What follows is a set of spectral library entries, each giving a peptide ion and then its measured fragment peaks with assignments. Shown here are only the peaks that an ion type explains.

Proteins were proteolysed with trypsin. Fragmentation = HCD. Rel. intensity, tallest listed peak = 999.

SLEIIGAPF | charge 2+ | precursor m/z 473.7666
70.065; 999 = imm(P)
86.096; 189 = imm(L/I)
102.054; 20 = imm(E)
120.080; 85 = imm(F)
129.065; 13 = int GA
166.085; 58 = y1
171.112; 17 = int IG
173.128; 552 = a2
199.179; 19 = int II-CO
201.122; 181 = b2
215.138; 32 = int LE-CO
227.174; 10 = int II
242.149; 13 = int IGA
243.132; 43 = int LE
263.138; 938 = y2
284.195; 13 = int IIG
312.153; 16 = b3-H2O
330.164; 87 = b3
334.174; 11 = y3
443.247; 11 = b4
Certainty: 99%

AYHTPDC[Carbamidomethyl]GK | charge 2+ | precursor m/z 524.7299
74.060; 70 = imm(T)
84.081; 529 = imm(K-NH3)
110.071; 999 = imm(H)
129.102; 580 = y1-H2O
130.086; 220 = y1-NH3
136.075; 472 = imm(Y)
147.112; 236 = y1
186.123; 82 = y2-H2O
204.134; 95 = y2
207.112; 185 = a2
211.118; 59 = int HT-CO
239.113; 201 = int HT
301.128; 93 = int YH
354.155; 178 = b3-H2O
364.162; 324 = y3
372.164; 124 = b3
398.672; 298 = y7-H2O++
407.677; 48 = y7++
479.189; 42 = y4
576.244; 248 = y5
677.283; 91 = y6
Certainty: 99%

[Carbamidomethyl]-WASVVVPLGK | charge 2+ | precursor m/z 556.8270
84.081; 269 = imm(K-NH3)
86.097; 999 = imm(L/I)
129.102; 616 = y1-H2O
130.086; 84 = y1-NH3
147.113; 132 = y1
169.133; 161 = int VP-CO
187.108; 130 = y2-NH3
197.128; 96 = int VP
204.134; 346 = y2
216.113; 990 = a1
268.165; 78 = int PLG
286.176; 188 = int SVV
287.150; 259 = a2
315.144; 121 = b2
357.212; 83 = int ASVV
414.270; 980 = y4
513.339; 118 = y5
612.407; 80 = y6
798.508; 164 = y8
869.544; 103 = y9
Certainty: 90%